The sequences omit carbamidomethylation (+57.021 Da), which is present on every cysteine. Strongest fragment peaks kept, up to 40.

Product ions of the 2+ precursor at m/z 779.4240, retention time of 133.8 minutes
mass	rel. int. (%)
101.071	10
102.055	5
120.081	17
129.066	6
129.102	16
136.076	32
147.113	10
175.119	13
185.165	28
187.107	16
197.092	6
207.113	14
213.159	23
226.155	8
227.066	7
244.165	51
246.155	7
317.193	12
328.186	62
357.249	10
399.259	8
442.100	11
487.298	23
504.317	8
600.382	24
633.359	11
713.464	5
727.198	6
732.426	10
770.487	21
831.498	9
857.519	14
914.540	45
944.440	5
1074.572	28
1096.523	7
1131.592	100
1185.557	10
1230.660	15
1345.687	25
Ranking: {"VLDVGCGSGILGLAAR": 0.99}
Theoretical neutral mass: 1556.8345 Da
Explained intensity: 60%
Cleavages seen: 13 of 15
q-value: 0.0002
Peak identities: 175.119 -> y1; 185.165 -> a2; 213.159 -> b2; 246.155 -> y2; 317.193 -> y3; 328.186 -> b3; 487.298 -> y5; 600.382 -> y6; 713.464 -> y7; 770.487 -> y8; 857.519 -> y9; 914.540 -> y10; 1074.572 -> y11; 1131.592 -> y12; 1230.660 -> y13; 1345.687 -> y14

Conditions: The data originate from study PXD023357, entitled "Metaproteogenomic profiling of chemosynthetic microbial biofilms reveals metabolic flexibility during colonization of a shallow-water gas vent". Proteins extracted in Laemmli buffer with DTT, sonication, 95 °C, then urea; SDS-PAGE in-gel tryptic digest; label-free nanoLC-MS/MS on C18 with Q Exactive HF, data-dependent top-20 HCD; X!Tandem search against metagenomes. Digestion: trypsin.